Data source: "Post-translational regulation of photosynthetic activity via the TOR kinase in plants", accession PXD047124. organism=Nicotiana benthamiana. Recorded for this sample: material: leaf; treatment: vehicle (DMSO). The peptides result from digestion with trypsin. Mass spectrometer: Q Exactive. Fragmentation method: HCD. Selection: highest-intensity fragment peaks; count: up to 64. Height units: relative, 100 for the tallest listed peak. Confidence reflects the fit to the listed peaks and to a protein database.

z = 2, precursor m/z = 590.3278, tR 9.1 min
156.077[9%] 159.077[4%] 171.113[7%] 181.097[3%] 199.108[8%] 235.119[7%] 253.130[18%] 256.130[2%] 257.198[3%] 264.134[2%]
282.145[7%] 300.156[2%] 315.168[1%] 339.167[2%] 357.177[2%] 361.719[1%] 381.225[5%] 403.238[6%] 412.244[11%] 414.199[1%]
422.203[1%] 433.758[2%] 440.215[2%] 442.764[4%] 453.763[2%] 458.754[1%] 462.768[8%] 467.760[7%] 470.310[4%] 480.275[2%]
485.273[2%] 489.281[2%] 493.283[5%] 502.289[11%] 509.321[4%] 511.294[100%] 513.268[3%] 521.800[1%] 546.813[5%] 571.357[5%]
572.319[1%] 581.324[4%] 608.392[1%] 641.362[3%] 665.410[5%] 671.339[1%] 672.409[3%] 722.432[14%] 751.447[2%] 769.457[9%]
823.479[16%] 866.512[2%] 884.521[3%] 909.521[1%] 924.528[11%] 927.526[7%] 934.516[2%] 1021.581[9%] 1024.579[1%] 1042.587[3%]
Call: SAPTTGGVKKPH (high, 99%)
Mods: none; Explained intensity: 83%; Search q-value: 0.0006; Observed mass: 1178.641 Da; Cleavage: one end was not made by the enzyme
Peak assignments: y1+ = 156.077 | b2+ = 159.077 | internal PT-CO = 171.113 | internal PT-H2O = 181.097 | internal PT = 199.108 | y2-H2O+ = 235.119 | y2+ = 253.130 | b3+ = 256.130 | internal KK = 257.198 | internal PTT-H2O = 282.145 | internal PTT = 300.156 | internal TGGV = 315.168 | b4-H2O+ = 339.167 | b4+ = 357.177 | y7++ = 361.719 | y3+ = 381.225 | y8-H2O++ = 403.238 | y8++ = 412.244 | internal PTTGG = 414.199 | b5-H2O+ = 440.215 | y9-H2O++ = 453.763 | y9++ = 462.768 | y10-H2O++ = 502.289 | y4+ = 509.321 | y10++ = 511.294 | internal PTTGGV = 513.268 | y11++ = 546.813 | parent-H2O++ = 581.324 | y5+ = 608.392 | y6+ = 665.410 | b8+ = 671.339 | y7+ = 722.432 | y8+ = 823.479 | b10-H2O+ = 909.521 | y9+ = 924.528 | b10+ = 927.526 | y10+ = 1021.581 | b11+ = 1024.579